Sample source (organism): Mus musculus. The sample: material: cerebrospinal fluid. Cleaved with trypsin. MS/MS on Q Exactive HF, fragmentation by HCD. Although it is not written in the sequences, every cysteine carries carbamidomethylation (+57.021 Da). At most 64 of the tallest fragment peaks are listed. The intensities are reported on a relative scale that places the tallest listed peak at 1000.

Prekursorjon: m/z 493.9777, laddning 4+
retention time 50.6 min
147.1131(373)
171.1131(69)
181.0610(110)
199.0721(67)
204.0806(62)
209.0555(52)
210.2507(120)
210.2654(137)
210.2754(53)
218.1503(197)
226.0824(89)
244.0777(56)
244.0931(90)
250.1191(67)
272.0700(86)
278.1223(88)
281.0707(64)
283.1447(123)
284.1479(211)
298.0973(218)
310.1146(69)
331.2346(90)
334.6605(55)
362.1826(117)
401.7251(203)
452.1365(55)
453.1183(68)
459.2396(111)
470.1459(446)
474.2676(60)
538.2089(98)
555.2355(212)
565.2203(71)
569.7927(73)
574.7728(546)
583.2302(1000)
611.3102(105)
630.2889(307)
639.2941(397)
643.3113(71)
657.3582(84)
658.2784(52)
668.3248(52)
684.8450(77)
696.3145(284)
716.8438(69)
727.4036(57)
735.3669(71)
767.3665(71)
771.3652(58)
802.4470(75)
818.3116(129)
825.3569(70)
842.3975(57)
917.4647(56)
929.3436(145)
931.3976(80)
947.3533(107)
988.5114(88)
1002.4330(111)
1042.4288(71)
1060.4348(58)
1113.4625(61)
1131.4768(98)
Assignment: CHGDLLECADDRAELAK - 0.99
Formula: C79H129N25O30S2 | Precursor mass error: +1.9 ppm | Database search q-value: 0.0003 | Observed mass: 1971.882 Da
Marked peaks: y1 at 147.1131, y2 at 218.1503, b2 at 298.0973, int. HGD at 310.1146, y3 at 331.2346, y7^2 at 401.7251, b4-H2O at 452.1365, y8^2 at 459.2396, b4 at 470.1459, a5 at 555.2355, b5-H2O at 565.2203, y10^2 at 574.7728, b5 at 583.2302, y11-H2O^2 at 630.2889, y11^2 at 639.2941, b6 at 696.3145, y7 at 802.4470, b7 at 825.3569, y8 at 917.4647, y9 at 988.5114